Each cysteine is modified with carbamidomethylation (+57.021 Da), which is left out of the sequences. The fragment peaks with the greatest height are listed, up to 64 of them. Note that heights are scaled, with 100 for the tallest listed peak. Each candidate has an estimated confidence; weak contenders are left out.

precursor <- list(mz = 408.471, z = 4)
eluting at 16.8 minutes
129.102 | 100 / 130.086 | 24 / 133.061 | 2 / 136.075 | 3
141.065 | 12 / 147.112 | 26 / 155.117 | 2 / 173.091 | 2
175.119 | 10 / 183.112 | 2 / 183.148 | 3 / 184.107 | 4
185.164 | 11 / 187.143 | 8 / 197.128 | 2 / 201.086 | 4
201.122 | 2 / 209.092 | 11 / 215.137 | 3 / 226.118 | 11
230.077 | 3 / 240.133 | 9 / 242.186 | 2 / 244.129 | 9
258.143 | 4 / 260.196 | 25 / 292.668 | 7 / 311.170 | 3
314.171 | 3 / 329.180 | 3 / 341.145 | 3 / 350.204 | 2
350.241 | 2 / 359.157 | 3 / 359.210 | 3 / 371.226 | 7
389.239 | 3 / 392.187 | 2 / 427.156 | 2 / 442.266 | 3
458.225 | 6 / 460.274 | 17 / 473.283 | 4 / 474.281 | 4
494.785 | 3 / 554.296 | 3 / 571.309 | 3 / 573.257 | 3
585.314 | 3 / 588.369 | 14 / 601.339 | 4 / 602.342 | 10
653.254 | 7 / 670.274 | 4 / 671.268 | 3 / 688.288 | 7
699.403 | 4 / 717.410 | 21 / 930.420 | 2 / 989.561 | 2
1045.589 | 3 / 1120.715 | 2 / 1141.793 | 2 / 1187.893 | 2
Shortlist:
1) IDKDNGGTIEKAELK	99%
Modifications: none
Share of listed intensity explained: 60%
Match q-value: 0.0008
Taxon: Phaeodactylum tricornutum
Precursor neutral mass: 1629.855 Da
Order not fixed by the main ion series: I1-N5, G7-I9
Fragment assignments:
mz,ion
147.112,y1 +K
260.196,y2 +L
389.239,y3 +E
460.274,y4 +A
588.369,y5 +K
717.410,y6 +E
359.210,y6(2+)
494.785,y9(2+) +GTI
1045.589,y10 +G
129.102,y1-18
130.086,y1-17
242.186,y2-18
371.226,y3-18
442.266,y4-18
699.403,y6-18
350.204,y6-18(2+)
571.309,y11-18(2+)
392.187,b8-18(2+)
201.122,a2
311.170,internal EKA-18
314.171,internal AEL
329.180,internal EKA
359.157,internal DKD
458.225,internal EKAE

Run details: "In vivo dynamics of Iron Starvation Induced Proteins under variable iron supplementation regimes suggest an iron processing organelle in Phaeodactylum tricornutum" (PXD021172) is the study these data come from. Sample source (organism): Phaeodactylum tricornutum. The sample: material: cells. The proteins were cleaved with trypsin. Measured on Q Exactive Plus.